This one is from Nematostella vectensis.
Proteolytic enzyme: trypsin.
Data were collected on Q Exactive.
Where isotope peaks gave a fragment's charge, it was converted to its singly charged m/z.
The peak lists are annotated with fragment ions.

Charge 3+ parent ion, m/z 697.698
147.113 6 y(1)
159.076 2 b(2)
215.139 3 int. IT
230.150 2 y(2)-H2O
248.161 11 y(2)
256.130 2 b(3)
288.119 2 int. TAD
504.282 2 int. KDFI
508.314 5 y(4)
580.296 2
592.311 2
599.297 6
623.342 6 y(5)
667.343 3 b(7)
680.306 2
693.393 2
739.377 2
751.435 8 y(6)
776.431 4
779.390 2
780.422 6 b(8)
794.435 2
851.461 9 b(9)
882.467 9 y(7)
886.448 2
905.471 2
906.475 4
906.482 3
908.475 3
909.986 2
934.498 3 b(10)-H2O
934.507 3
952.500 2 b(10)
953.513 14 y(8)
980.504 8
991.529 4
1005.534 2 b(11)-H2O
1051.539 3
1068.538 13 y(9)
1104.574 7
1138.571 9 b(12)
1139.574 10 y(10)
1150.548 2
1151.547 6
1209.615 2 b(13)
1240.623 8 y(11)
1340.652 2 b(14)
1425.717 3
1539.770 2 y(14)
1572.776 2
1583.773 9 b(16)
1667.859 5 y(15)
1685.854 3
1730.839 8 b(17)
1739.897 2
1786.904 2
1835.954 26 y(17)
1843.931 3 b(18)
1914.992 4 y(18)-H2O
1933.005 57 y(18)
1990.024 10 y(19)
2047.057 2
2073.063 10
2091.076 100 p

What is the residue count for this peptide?
Its length is 20 residues.

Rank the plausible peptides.
1. TGPPAKDLATADAMKDFITK (99%)

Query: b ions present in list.
b2, b3, b7, b8, b9, b10, b12, b13, b14, b16, b17 and b18.